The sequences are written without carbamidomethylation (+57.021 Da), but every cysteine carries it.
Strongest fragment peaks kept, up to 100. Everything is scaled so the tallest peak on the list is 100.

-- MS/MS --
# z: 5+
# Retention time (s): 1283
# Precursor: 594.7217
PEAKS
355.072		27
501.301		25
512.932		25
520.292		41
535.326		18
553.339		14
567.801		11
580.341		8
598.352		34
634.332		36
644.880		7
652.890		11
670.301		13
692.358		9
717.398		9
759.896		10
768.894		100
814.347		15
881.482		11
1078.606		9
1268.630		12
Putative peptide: EVKPVPTKPVTQEPTAPKEDEAPPKEK (60%)
Measured neutral mass: 2968.572 Da
Fragment assignments:
| m/z | ion |
|---|---|
| 501.301 | y4 |
| 512.932 | y14+++ |
| 535.326 | b5-H2O |
| 553.339 | b5 |
| 580.341 | y5-H2O |
| 598.352 | y5 |
| 634.332 | y11++ |
| 652.890 | b12++ |
| 670.301 | internal PKEDEA |
| 717.398 | b13++ |
| 759.896 | y14-H2O++ |
| 768.894 | y14++ |

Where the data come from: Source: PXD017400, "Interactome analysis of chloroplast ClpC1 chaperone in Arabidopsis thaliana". The sample was obtained from Arabidopsis thaliana. Digestion was done with trypsin. Spectrometer: Q Exactive.